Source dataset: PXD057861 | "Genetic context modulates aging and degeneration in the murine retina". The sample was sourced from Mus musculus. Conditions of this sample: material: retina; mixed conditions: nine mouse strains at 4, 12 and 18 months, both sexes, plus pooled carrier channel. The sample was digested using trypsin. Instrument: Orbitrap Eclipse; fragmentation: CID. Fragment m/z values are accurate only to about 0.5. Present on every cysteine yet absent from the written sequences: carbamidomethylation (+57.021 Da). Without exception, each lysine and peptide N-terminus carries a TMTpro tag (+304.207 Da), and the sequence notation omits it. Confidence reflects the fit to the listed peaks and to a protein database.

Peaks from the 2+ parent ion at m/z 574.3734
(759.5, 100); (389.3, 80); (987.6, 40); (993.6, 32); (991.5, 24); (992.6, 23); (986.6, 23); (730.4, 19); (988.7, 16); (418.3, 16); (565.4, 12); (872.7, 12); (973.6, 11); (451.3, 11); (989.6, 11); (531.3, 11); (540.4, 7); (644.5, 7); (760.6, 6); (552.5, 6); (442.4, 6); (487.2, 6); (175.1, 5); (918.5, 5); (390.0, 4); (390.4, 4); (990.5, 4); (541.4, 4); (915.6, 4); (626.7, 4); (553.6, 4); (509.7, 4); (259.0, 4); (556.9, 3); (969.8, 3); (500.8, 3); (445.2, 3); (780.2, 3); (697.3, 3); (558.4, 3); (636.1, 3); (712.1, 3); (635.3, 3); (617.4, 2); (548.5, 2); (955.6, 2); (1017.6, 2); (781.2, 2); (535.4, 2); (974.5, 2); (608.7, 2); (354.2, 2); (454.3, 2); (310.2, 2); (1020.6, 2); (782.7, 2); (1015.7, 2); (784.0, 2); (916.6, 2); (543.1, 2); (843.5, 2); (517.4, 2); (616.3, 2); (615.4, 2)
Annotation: 175.1 (y1 +R), 389.3 (y3 +LT), 617.4 (y5 +ID), 730.4 (y6 +L), 418.3 (b1 +I), 531.3 (b2 +L), 644.5 (b3 +I), 759.5 (b4 +D), 872.7 (b5 +L), 973.6 (b6 +T), 259.0 (y2-NH3), 487.2 (y4-NH3), 955.6 (b6-H2O), 565.4 (parent-H2O^2), 760.6 (b4 13C), 974.5 (b6 13C)
Candidate sequences:
1. ILIDLTR (prob. 0.98)
Elemental formula: C46[13C]7H95N11[15N]2O14
Mass error: +2.2 ppm
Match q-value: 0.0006
Order not fixed by the main ion series: none